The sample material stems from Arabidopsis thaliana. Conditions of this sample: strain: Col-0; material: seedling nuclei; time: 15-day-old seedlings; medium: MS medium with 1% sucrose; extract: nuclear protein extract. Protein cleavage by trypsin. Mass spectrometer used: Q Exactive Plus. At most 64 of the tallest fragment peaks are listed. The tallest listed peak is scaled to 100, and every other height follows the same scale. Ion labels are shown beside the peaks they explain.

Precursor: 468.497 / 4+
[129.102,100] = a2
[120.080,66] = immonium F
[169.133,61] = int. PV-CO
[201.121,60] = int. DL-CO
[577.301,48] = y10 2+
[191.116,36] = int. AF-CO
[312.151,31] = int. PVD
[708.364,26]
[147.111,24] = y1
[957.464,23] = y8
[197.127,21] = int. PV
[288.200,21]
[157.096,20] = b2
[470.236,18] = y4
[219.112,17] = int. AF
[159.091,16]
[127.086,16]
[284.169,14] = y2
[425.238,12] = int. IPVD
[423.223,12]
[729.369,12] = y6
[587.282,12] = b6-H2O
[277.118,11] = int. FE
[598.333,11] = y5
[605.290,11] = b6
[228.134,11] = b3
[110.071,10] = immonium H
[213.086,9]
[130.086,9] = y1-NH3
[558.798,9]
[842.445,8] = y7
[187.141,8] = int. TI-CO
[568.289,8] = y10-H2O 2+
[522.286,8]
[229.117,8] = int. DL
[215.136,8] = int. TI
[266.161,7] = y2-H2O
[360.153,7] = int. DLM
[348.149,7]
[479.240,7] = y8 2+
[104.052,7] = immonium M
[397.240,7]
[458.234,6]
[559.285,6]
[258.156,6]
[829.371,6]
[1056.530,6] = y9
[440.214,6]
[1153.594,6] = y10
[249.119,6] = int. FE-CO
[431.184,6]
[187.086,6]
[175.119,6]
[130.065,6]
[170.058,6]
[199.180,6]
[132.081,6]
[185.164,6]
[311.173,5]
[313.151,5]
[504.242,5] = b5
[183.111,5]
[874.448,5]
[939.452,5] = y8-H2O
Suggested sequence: GVAFETIPVDLMKGEHK
ID confidence: 99%
Modifications: none | Chemical formula: C84H135N21O25S | Calculated mass: 1869.9659 Da | Share of listed intensity explained: 76% | Bonds covered: 13 of 16 | Organism: Arabidopsis thaliana